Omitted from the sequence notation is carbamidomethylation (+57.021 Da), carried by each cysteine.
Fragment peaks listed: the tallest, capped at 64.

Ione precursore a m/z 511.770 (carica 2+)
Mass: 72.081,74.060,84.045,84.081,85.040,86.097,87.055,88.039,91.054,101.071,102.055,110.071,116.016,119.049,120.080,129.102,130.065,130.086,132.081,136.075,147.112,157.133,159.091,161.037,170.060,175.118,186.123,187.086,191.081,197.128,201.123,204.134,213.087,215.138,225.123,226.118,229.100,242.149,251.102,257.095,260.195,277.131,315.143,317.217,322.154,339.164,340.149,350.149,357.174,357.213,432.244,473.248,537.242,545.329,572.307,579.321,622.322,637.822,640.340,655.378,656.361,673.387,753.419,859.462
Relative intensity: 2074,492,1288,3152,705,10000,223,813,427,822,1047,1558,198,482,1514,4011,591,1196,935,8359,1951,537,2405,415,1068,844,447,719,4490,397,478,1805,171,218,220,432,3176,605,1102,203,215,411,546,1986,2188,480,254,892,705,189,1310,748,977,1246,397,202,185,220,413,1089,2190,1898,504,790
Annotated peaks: 86.097 is imm L/I, 136.075 is imm Y, 129.102 is y1-H2O, 84.081 is imm K-NH3, 159.091 is imm W, 656.361 is y6-NH3, 322.154 is a2, 317.217 is y3, 147.112 is y1, 673.387 is y6, 204.134 is y2, 432.244 is y4, 84.045 is imm Q-NH3, 545.329 is y5, 130.086 is y1-NH3, 655.378 is y6-H2O, 350.149 is b2, 101.071 is imm Q, 88.039 is imm D, 859.462 is y7, 357.174 is QLD internal, 242.149 is QL internal, 315.143 is WQ internal, 186.123 is y2-H2O
Top hit: YWQLDLGK, secure
Species: Mytilus edulis
Neutral mass: 1021.525 Da
Order not fixed by the main ion series: none

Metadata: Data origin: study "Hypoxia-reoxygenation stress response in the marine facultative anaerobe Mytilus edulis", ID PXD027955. Sampled organism(s): Mytilus edulis. Experimental condition: material: digestive gland mitochondria; extract: phosphoprotein enrichment; treatment: hypoxia-reoxygenation (10 min anoxia, 15 min reoxygenation). Proteolysis: trypsin. Spectra from Q Exactive.